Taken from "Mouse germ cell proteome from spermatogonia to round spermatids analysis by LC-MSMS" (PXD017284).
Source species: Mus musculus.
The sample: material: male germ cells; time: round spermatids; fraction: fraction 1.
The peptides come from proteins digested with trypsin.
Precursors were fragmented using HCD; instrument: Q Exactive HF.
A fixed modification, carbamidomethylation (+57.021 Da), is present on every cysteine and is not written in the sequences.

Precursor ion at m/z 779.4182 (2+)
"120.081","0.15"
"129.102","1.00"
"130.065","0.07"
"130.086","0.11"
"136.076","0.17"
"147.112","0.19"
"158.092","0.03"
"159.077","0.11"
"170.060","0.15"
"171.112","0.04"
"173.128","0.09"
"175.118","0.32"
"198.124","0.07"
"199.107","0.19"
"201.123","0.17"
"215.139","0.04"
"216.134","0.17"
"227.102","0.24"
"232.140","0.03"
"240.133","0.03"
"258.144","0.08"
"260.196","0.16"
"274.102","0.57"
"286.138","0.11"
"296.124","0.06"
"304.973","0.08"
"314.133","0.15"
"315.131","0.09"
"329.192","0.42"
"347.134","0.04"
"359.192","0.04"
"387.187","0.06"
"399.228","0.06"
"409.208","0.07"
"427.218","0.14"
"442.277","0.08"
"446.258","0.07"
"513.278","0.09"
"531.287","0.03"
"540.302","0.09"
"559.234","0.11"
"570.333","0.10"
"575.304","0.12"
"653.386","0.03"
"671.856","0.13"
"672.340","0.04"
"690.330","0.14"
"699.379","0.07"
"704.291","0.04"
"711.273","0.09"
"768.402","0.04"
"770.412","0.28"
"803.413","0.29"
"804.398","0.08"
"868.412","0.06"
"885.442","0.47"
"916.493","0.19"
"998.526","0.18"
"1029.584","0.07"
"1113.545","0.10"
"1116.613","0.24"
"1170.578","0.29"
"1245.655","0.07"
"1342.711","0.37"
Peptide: SKPESLILDEGELK (firm)
Mods: none | Precursor mass error: -5.1 ppm | Share of listed intensity explained: 46% | Protein: Unconventional myosin-IXa (Myo9a, Q8C170) | Location: 1343-1356 | Measured neutral mass: 1556.822 Da
Annotated peaks: y1-H2O = 129.102, y12 = 1342.711, y7 = 803.413, precursor-H2O 2+ = 770.412, y10 = 1116.613, b2-NH3 = 199.107, y8 = 916.493, y1 = 147.112, b2 = 216.134, y2 = 260.196, int(PES) = 314.133, y6 = 690.330, int(PESL) = 427.218, y12 2+ = 671.856, y5 = 575.304, y1-NH3 = 130.086, int(PESLI) = 540.302, y9 = 1029.584, y4 = 446.258, y11 = 1245.655, b2-H2O = 198.124, int(PES-H2O) = 296.124, int(PESLIL) = 653.386